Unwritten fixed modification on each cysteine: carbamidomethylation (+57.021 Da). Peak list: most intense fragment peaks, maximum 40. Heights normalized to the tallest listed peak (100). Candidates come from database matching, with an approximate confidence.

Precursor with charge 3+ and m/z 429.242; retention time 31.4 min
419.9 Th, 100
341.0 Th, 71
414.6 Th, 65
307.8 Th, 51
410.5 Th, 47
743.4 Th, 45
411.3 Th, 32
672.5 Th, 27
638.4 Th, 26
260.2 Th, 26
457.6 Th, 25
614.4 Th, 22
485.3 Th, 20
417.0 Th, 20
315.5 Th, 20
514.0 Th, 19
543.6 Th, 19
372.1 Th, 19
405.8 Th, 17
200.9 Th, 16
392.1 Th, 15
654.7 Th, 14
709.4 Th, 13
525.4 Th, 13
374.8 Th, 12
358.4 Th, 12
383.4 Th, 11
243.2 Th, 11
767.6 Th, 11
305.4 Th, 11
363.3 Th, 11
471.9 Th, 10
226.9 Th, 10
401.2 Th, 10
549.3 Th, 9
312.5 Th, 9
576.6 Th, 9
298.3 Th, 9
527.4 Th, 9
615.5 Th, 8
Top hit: GRAEAEELGILK
How sure: 0.99
Close rivals: n/a
Mods: none
Elemental formula: C55H96N16O19
Theoretical neutral mass: 1284.7038 Da
Intensity explained: 49%
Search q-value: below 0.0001
Measured neutral mass: 1284.704 Da
Matched peaks:
m/z 243.2: y_2-NH3+ or b_5++
m/z 260.2: y_2+
m/z 307.8: b_6++
m/z 363.3: b_7-H2O++
m/z 410.5: y_11+++
m/z 419.9: b_8-H2O++
m/z 457.6: b_9++
m/z 485.3: b_5+
m/z 514.0: b_10++
m/z 525.4: y_5-H2O+
m/z 543.6: y_5+
m/z 614.4: b_6+
m/z 615.5: b_6+ 13C
m/z 672.5: y_6+
m/z 743.4: b_7+

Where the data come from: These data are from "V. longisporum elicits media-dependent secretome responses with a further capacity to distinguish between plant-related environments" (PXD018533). Organism of origin: Verticillium longisporum. Conditions of this sample: strain: Vl43; material: culture supernatant (exoproteome); medium: simulated xylem medium; time: 4 days in test medium after 4 days pre-culture. The peptides result from digestion with trypsin. Which instrument and fragmentation? LTQ Orbitrap Velos and CID. MS2 resolution: low (0.5 m/z tolerance).